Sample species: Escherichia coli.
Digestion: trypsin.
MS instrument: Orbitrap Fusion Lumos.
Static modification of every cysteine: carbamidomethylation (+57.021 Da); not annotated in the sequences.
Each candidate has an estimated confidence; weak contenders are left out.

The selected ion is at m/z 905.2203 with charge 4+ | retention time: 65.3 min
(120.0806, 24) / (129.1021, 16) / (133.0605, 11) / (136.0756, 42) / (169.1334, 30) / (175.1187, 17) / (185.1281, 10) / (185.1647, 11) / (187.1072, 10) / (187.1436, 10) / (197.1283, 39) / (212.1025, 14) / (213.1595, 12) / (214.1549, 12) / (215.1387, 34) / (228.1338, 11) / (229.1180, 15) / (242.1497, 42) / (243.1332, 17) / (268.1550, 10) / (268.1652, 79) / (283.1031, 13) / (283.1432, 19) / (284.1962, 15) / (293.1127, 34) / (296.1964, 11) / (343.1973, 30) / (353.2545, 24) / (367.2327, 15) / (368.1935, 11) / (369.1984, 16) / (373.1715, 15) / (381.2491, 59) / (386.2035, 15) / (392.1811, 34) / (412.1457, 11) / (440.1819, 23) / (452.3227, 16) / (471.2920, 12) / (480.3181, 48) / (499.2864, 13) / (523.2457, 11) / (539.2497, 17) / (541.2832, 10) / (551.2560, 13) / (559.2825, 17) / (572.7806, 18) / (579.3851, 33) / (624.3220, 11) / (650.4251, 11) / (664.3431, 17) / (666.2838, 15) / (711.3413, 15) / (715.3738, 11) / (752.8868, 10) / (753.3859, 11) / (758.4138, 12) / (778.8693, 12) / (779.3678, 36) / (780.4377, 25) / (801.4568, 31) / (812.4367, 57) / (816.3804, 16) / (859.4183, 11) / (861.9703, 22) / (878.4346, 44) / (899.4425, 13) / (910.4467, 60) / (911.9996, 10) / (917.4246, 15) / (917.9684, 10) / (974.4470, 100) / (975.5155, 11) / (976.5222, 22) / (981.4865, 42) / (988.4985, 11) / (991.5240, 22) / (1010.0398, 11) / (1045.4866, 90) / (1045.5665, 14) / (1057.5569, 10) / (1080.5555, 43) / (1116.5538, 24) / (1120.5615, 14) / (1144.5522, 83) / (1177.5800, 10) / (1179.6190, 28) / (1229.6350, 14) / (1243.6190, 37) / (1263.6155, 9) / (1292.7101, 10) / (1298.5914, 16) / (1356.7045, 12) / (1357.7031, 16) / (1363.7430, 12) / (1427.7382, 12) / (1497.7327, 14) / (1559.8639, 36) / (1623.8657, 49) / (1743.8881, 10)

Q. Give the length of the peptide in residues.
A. The peptide is 35 residues long.

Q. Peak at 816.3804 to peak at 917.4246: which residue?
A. A gap of 101.0442 fits threonine (T), residue mass 101.0477.

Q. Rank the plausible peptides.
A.
* GAITGVDTSKEGLQFYEVVPVALVVAGTQM[+15.9949]ATGHR | very high, 99%

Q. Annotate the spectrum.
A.
120.0806,imm. F
136.0756,imm. Y
175.1187,y_1
214.1549,a_3
228.1338,int VAG
242.1497,b_3
268.1652,int PVA
284.1962,int VAL
296.1964,int VVP
343.1973,b_4
367.2327,int VPVA
369.1984,y_3
373.1715,int TGVD
381.2491,int PVAL
392.1811,int YEV
440.1819,int FYE
471.2920,a_6
480.3181,int PVALV
499.2864,b_6
523.2457,y_10++
539.2497,int FYEV
541.2832,y_5
572.7806,y_11++
579.3851,int PVALVV
624.3220,y_6-CH4SO
752.8868,b_15++
753.3859,b_15++ iso1
780.4377,y_16-CH4SO++
812.4367,y_16++
816.3804,y_7
861.9703,y_17++
910.4467,y_9-CH4SO
917.4246,y_8
974.4470,y_9
981.4865,y_10-CH4SO
1045.4866,y_10
1057.5569,y_20++
1080.5555,y_11-CH4SO
1116.5538,b_12
1144.5522,y_11
1179.6190,b_23-NH3++
1229.6350,b_13
1243.6190,y_12
1292.7101,y_13-CH4SO
1356.7045,y_13
1357.7031,b_14
1363.7430,y_14-CH4SO
1427.7382,y_14
1559.8639,y_16-CH4SO
1623.8657,y_16